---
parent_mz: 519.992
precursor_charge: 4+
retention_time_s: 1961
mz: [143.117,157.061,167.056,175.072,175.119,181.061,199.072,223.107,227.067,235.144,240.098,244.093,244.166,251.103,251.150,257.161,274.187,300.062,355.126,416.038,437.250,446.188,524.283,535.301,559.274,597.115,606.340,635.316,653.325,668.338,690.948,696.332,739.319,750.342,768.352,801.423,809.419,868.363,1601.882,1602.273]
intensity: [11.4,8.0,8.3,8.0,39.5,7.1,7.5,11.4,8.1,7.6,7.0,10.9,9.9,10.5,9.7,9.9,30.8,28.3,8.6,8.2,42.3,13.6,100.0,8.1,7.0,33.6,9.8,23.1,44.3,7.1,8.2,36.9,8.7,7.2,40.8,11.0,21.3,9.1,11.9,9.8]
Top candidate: SDKDLHIEDQQDESYVR, probability 0.99
Chemical formula: C86H133N25O35 | Calculated monoisotopic mass: 2075.9396 Da | Bond coverage: 10 of 16 | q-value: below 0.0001 | Measured neutral mass: 2075.939 Da
Matched peaks: y4 at 524.283; y5 at 653.325; y3 at 437.250; y6 at 768.352; y1 at 175.119; b6 at 696.332; y2 at 274.187; y5-H2O at 635.316; b7 at 809.419; b4 at 446.188; internal SY-CO at 223.107; internal DQ at 244.093; internal SY at 251.103; y2-NH3 at 257.161; internal LH at 251.150; a2 at 175.072; y6-H2O at 750.342; a6 at 668.338; b5 at 559.274

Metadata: Taxonomy: Schistosoma mansoni. Experimental condition: material: esophageal fragment; time: adult, 45 days after mouse infection. Digest: trypsin.